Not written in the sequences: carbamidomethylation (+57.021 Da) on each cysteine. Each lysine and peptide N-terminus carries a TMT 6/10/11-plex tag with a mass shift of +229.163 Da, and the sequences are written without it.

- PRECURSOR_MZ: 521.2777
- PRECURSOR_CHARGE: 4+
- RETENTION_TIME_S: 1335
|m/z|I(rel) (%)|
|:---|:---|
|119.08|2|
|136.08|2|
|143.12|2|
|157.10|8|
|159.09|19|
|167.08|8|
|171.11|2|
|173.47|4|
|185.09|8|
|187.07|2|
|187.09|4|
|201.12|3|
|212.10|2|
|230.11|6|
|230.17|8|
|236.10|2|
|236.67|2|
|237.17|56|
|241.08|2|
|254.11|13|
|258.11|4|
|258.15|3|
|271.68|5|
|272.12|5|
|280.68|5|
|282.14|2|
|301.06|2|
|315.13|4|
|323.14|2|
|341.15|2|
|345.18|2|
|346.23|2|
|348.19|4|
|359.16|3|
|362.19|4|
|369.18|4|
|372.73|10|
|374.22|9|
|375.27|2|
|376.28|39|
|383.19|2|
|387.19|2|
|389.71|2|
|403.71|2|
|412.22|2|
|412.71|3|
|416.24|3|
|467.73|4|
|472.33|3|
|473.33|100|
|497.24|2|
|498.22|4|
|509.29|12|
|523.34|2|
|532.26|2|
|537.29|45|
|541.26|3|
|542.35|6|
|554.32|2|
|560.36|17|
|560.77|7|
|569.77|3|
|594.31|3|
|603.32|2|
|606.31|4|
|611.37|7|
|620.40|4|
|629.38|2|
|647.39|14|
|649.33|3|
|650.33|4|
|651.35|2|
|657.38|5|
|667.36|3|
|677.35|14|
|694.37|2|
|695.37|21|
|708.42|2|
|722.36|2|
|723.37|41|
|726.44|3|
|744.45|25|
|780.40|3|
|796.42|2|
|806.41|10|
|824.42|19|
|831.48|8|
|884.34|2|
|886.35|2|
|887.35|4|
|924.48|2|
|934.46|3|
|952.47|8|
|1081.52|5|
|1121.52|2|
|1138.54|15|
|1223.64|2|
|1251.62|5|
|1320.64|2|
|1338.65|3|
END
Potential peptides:
  GSYWTQEGLSPSSPK | firm
PTMs: only the fixed ones | Calculated mass: 2081.0835 Da | Mass error: -0.9 ppm | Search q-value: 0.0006 | Species: Chlamydomonas reinhardtii | Measured neutral mass: 2081.082 Da | Order taken from the database: G1-S2
Fragment ions: {"136.08": "Imm-Y", "143.12": "internal-GL-CO", "157.10": "internal-SP-CO", "159.09": "Imm-W", "167.08": "internal-SP-H2O", "171.11": "internal-GL", "185.09": "internal-SP", "187.07": "internal-EG", "201.12": "internal-LS", "212.10": "internal-TQ-H2O", "230.11": "internal-TQ", "230.17": "intact tag", "237.17": "y(2)++", "254.11": "internal-SPS-H2O", "258.11": "internal-QE", "258.15": "internal-GLS", "271.68": "y(3)-H2O++", "272.12": "internal-SPS", "280.68": "y(3)++", "315.13": "internal-QEG", "341.15": "internal-TQE-H2O", "346.23": "a(2)", "359.16": "internal-TQE", "369.18": "internal-PSSP", "372.73": "y(5)++", "374.22": "b(2)", "376.28": "y(1)", "387.19": "internal-EGLS", "416.24": "y(6)++", "473.33": "y(2)", "509.29": "a(3)", "537.29": "b(3)", "542.35": "y(3)-H2O", "560.36": "y(3)", "629.38": "y(4)-H2O", "647.39": "y(4)", "723.37": "b(4)", "726.44": "y(5)-H2O", "744.45": "y(5)", "796.42": "a(5)", "806.41": "b(5)-H2O", "824.42": "b(5)", "831.48": "y(6)", "924.48": "a(6)", "934.46": "b(6)-H2O", "952.47": "b(6)", "1081.52": "b(7)", "1121.52": "b(8)-NH3", "1138.54": "b(8)", "1251.62": "b(9)", "1320.64": "b(10)-H2O", "1338.65": "b(10)"}

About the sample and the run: The sample under study is from Chlamydomonas reinhardtii. The sample: material: extracellular vesicles from culture medium. For digestion, trypsin was used. Instrument: Orbitrap Fusion; fragmentation: HCD.